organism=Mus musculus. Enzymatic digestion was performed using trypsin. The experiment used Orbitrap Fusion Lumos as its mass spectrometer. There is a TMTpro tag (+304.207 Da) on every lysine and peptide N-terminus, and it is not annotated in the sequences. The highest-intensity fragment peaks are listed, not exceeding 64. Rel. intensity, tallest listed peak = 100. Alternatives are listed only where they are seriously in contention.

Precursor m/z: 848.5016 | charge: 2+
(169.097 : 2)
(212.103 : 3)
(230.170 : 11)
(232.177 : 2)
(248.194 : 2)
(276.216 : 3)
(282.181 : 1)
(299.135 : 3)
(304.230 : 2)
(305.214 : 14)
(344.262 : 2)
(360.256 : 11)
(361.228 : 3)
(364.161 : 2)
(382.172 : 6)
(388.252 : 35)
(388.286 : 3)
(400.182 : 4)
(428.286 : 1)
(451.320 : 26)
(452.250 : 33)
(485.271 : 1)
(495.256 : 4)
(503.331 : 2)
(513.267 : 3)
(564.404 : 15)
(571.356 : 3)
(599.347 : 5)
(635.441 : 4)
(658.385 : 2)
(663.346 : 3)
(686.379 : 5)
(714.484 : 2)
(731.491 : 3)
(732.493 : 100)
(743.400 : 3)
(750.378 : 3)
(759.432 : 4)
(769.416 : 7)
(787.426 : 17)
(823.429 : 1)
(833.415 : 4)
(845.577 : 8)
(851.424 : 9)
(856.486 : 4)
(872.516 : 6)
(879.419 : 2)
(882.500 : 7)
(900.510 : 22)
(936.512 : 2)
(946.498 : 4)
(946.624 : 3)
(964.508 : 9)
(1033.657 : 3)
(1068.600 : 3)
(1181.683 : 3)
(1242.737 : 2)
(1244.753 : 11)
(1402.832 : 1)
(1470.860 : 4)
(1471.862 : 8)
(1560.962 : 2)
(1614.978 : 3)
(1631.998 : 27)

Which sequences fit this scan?
* M(+15.99)PNSTIPALK [0.99]

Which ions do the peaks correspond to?
451.320	y1
564.404	y2
635.441	y3
732.493	y4
845.577	y5
946.624	y6
1033.657	y7
1244.753	y9
452.250	b1
663.346	b3
750.378	b4
851.424	b5
964.508	b6
714.484	y4-H2O
599.347	b3-CH4SO
686.379	b4-CH4SO
787.426	b5-CH4SO
833.415	b5-H2O
900.510	b6-CH4SO
946.498	b6-H2O
1068.600	b8-CH4SO
1181.683	b9-CH4SO
823.429	a5
936.512	a6
169.097	internal PA
212.103	internal PN
282.181	internal IPA
299.135	internal PNS
400.182	internal PNST
513.267	internal PNSTI
305.214	tag ion

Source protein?
Lysophospholipid acyltransferase 5 (Lpcat3, Q91V01), residues 223 to 232.

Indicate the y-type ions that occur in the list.
y1, y2, y3, y4, y5, y6, y7 and y9.

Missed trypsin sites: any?
None.